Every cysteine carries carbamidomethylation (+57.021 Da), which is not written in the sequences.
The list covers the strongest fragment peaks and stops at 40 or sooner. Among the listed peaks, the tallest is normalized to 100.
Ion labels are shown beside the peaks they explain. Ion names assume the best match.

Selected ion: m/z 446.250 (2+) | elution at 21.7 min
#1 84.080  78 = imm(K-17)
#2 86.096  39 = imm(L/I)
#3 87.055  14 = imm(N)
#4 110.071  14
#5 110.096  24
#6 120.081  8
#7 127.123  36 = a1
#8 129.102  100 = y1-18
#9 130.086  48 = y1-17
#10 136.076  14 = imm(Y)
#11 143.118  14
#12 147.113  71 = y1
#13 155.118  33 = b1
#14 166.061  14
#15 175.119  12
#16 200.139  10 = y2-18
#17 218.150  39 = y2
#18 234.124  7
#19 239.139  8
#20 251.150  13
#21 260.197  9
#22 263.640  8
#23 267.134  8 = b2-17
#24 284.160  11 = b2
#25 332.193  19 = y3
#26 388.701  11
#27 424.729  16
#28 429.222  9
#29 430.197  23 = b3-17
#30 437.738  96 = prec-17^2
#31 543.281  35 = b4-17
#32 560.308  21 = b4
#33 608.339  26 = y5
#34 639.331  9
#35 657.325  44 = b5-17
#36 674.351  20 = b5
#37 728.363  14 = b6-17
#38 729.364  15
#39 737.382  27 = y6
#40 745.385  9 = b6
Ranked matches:
1. (+26)-KEYLNAK (highly likely, 90%)
Monoisotopic mass: 890.4862 Da | Bonds covered: 5 of 6 | Precursor neutral mass: 890.485 Da | Residues whose order the peaks leave open: Y3-L4

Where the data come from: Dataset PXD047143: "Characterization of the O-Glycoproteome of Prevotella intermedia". The origin of the sample is Prevotella intermedia ATCC 25611 = DSM 20706. Recorded for this sample: strain: ATCC 25611. Protease: trypsin. Instrument for these spectra: Orbitrap Fusion Lumos.